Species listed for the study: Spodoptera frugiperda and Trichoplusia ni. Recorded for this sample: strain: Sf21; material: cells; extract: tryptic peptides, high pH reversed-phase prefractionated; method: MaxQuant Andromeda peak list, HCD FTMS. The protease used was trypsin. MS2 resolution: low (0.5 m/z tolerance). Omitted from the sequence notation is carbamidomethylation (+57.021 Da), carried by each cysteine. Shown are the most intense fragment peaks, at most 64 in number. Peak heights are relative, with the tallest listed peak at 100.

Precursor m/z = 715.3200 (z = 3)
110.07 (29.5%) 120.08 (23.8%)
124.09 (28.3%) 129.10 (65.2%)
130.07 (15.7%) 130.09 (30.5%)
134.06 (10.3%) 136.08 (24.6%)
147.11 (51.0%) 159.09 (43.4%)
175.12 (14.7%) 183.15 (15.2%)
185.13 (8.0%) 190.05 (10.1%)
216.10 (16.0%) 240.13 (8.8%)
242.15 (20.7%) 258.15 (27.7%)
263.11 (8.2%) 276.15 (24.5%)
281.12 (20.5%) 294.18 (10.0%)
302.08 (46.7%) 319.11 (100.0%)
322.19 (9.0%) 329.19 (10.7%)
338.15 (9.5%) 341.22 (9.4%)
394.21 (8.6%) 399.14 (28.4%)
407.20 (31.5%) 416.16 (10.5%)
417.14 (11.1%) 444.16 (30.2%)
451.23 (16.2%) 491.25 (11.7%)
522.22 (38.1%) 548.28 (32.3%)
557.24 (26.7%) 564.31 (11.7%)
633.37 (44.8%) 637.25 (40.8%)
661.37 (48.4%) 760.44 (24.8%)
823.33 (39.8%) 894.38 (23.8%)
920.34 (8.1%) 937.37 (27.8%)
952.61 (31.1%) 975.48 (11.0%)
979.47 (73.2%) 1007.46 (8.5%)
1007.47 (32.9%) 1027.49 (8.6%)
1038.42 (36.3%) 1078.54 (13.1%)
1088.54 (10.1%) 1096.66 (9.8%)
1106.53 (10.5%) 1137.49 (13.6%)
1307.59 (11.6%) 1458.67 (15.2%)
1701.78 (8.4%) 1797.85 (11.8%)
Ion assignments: y1-H2O = 129.10, y1 = 147.11, b3 = 242.15, b4-H2O or y6 2+ = 281.12, y3 = 319.11, y4-NH3 = 399.14, y4 = 416.16, b12 2+ = 522.22, b19 3+ = 548.28, y11-NH3 = 1027.49, y16 = 1458.67
Best match: GSPGDKGSNGGEGSPGDKGSPGDK (less likely, 35%)
Neutral mass: 2142.938 Da